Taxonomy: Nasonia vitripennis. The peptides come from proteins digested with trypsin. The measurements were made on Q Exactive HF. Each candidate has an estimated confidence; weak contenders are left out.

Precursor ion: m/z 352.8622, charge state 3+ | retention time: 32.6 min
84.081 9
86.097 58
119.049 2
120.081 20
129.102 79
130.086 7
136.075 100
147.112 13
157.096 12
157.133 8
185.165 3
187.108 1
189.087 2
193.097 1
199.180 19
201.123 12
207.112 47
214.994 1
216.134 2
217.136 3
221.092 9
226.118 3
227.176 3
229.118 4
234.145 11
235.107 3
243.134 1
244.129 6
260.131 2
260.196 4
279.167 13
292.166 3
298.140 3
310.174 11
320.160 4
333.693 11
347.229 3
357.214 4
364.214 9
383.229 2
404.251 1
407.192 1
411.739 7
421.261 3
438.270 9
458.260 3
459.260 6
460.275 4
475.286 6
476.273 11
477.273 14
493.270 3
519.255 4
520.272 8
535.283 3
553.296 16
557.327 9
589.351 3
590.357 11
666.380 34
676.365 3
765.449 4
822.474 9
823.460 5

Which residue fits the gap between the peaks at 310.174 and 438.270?
The spacing of 128.096 matches lysine (K), whose residue mass is 128.095.

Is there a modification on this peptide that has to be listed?
Nope.

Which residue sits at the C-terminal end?
K = lysine.

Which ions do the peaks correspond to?
y1 at 147.112; y2 at 310.174; y3 at 438.270; y4 at 553.296; y5 at 666.380; y5++ at 333.693; y6 at 765.449; y6++ at 383.229; y7 at 822.474; y7++ at 411.739; y8++ at 493.270; b2 at 235.107; y1-H2O at 129.102; y1-NH3 at 130.086; y2-H2O at 292.166; y4-H2O at 535.283; a2 at 207.112; int(GV) at 157.096; int(YG-CO) at 193.097; int(LD-CO) at 201.123; int(DK-CO) at 216.134; int(YG) at 221.092; int(LD) at 229.118; int(DK) at 244.129; int(YGV) at 320.160; int(LDK) at 357.214; int(DKY) at 407.192; int(LDKY) at 520.272; immonium K-NH3 at 84.081; immonium L/I at 86.097; immonium Y at 136.075

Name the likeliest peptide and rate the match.
1) AYGVLDKYK 99%